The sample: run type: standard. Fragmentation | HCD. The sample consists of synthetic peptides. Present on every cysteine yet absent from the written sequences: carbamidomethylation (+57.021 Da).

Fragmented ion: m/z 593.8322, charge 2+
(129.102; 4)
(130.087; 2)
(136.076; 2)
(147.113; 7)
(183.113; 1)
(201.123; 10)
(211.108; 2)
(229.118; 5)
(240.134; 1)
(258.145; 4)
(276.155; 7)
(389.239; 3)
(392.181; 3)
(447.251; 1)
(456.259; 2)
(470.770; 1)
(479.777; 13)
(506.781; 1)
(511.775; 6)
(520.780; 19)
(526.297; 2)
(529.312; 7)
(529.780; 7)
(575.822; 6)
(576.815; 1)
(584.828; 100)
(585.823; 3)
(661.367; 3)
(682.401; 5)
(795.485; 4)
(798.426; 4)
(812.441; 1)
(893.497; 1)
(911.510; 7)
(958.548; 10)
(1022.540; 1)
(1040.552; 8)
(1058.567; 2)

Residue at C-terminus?
That is lysine (K).

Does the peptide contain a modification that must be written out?
Negative.

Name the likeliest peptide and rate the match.
EVYIRHLEK
Confidence in the match: 99%
Could also be: -

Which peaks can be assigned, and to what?
147.113: y(1) | 276.155: y(2) | 389.239: y(3) | 526.297: y(4) | 682.401: y(5) | 795.485: y(6) | 958.548: y(7) | 479.777: y(7) 2+ | 529.312: y(8) 2+ | 229.118: b(2) | 392.181: b(3) | 661.367: b(5) | 798.426: b(6) | 911.510: b(7) | 456.259: b(7) 2+ | 1040.552: b(8) | 520.780: b(8) 2+ | 129.102: y(1)-H2O | 130.087: y(1)-NH3 | 258.145: y(2)-H2O | 470.770: y(7)-H2O 2+ | 211.108: b(2)-H2O | 893.497: b(7)-H2O | 447.251: b(7)-H2O 2+ | 1022.540: b(8)-H2O | 511.775: b(8)-H2O 2+ | 201.123: a(2) | 584.828: p-H2O 2+ | 136.076: Y immonium

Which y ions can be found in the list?
y1, y2, y3, y4, y5, y6, y7 and y8.

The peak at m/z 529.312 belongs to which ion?
m/z 529.312, ion y(8) 2+, the last 8 residues (VYIRHLEK), charge 2+.

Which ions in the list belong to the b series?
b2, b3, b5, b6, b7 and b8.

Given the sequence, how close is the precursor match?
A theoretical m/z of 593.8326 puts the error at -0.6 ppm.